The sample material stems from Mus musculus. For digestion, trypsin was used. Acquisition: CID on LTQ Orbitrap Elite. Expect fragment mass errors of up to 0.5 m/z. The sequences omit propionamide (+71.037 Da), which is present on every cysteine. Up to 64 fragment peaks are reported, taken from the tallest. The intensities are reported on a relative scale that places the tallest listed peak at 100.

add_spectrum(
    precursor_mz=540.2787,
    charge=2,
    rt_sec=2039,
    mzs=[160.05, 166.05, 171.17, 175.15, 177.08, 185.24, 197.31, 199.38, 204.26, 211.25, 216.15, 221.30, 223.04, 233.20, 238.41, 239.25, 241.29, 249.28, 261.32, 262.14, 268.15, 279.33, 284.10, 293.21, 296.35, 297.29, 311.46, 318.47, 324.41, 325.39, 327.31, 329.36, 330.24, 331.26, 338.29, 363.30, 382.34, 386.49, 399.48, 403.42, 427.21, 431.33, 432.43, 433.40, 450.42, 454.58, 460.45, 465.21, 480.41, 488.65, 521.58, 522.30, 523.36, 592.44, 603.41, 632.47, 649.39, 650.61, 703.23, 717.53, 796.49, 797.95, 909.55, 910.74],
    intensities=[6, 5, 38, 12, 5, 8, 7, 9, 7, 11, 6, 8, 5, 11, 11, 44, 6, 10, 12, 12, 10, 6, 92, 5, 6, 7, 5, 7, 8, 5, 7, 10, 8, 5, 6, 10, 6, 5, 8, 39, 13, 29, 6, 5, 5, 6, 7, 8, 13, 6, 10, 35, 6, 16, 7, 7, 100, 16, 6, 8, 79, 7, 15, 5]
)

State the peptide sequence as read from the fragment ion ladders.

The precursor ion at m/z 540.2787 carries charge 2+, so its neutral mass is 1078.543 Da.

y ladder, read from the C-terminal end, beginning with water plus a proton (19.018):
y1 175.15: +156.13 = R
y2 262.14: +86.99 = S
y3 363.30: +101.16 = T
y5 592.44: +229.14 = maybe D + N, or K/Q + T; order not shown
y6 649.39: +56.95 = G
y7 796.49: +147.10 = F
y8 909.55: +113.06 = L/I
Going from the last y ion to the whole peptide (MH+): 170.00 = maybe A + V, or G + L/I; order not shown

b series (read from the N-terminus; start 1.007, a proton):
b2 171.17: +170.16 = maybe A + V, or G + L/I; order not shown
b3 284.10: +112.93 = L/I
b4 431.33: +147.23 = F
b6 603.41: +172.08 = maybe A + T, or D + G; order not shown
b7 717.53: +114.12 = N
How far from the last b ion to MH+ minus water? 344.01 = a gap, not read here

b 603.41 plus y 592.44 differs from the neutral mass plus two protons by 115.29 = D

That gives <gap 170.16>LFGDNTSR; these steps do not settle the rest. L = Leu or Ile.

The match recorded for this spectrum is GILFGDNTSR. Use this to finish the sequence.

170.16: GI, 170.106 by calculation
The peptide's calculated mass is 1078.541 Da.

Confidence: 99%
Labelled peaks:
b2 171.17
y1 175.15
y2 262.14
b3 284.10
y3 363.30
a4 403.42
b4 431.33
b4 isotope 432.43
y5 592.44
b6 603.41
y6 649.39
b7 717.53
y7 796.49
y8 909.55
y8 isotope 910.74